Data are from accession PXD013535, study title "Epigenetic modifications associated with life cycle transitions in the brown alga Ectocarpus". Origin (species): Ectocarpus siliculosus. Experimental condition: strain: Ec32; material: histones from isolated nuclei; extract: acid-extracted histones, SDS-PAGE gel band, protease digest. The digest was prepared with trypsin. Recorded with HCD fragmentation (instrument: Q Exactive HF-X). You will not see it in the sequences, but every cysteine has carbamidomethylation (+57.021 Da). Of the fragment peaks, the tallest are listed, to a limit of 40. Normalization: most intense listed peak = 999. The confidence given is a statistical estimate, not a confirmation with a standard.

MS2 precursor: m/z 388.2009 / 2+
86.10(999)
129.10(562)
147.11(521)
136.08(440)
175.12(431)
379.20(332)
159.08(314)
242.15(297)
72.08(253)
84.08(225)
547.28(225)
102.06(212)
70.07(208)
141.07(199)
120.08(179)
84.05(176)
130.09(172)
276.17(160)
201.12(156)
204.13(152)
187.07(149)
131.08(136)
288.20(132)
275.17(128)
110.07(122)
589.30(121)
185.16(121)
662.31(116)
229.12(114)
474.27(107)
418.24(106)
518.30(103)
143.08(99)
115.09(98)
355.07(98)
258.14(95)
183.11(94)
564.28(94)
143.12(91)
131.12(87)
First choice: LDETAAR
ID confidence: 80%
Other contenders: LDEGVSR (5%); something else (15%)
Annotated peaks, taking the likeliest candidate:
86.10(999) (immonium L/I)
129.10(562) (n/a)
147.11(521) (n/a)
136.08(440) (n/a)
175.12(431) (y1)
379.20(332) (precursor-H2O++)
159.08(314) (n/a)
242.15(297) (n/a)
72.08(253) (n/a)
84.08(225) (n/a)
547.28(225) (y5)
102.06(212) (immonium E)
70.07(208) (n/a)
141.07(199) (n/a)
120.08(179) (n/a)
84.05(176) (immonium E-H2O)
130.09(172) (n/a)
276.17(160) (n/a)
201.12(156) (a2)
204.13(152) (n/a)
187.07(149) (n/a)
131.08(136) (n/a)
288.20(132) (n/a)
275.17(128) (n/a)
110.07(122) (n/a)
589.30(121) (n/a)
185.16(121) (n/a)
662.31(116) (y6)
229.12(114) (b2)
474.27(107) (n/a)
418.24(106) (y4)
518.30(103) (n/a)
143.08(99) (n/a)
115.09(98) (n/a)
355.07(98) (n/a)
258.14(95) (n/a)
183.11(94) (n/a)
564.28(94) (n/a)
143.12(91) (n/a)
131.12(87) (n/a)